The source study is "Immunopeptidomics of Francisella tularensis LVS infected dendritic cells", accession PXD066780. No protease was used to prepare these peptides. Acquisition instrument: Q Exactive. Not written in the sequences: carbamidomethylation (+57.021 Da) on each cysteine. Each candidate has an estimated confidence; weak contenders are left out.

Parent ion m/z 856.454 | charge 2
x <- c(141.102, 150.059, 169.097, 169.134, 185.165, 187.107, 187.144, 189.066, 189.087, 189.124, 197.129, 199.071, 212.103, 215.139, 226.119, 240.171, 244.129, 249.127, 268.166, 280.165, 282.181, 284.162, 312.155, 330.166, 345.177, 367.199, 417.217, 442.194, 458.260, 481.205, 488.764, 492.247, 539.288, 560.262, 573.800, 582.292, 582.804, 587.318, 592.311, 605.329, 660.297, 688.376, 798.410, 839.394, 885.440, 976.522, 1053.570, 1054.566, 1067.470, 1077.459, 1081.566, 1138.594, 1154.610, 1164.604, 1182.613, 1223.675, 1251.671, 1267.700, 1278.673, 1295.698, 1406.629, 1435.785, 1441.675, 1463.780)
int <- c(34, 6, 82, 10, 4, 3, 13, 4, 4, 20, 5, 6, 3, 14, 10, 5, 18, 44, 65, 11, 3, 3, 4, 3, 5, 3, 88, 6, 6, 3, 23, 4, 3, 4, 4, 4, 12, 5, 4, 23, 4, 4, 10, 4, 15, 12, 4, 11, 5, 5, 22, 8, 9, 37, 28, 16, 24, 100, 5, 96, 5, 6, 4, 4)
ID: STPERLNSPVTIPAVM (prob. 0.99)
Bond coverage: 8 of 15
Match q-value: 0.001
Protein match: Prostaglandin E2 receptor EP4 subtype (Ptger4, P32240)
Position in protein: 37-52
Species: Mus musculus
Neutral mass: 1710.893 Da
Explained peaks: {"y1": 150.059, "b2": 189.087, "y2": 249.127, "internal PAV": 268.166, "internal IPA": 282.181, "internal SPV": 284.162, "y4": 417.217, "b11-H2O++": 582.804, "b7": 798.410, "b8": 885.440, "a10": 1053.570, "b10": 1081.566, "a11": 1154.610, "b11-H2O": 1164.604, "b11": 1182.613, "a12": 1267.700, "b12-NH3": 1278.673, "b12": 1295.698, "a14": 1435.785, "b14": 1463.780}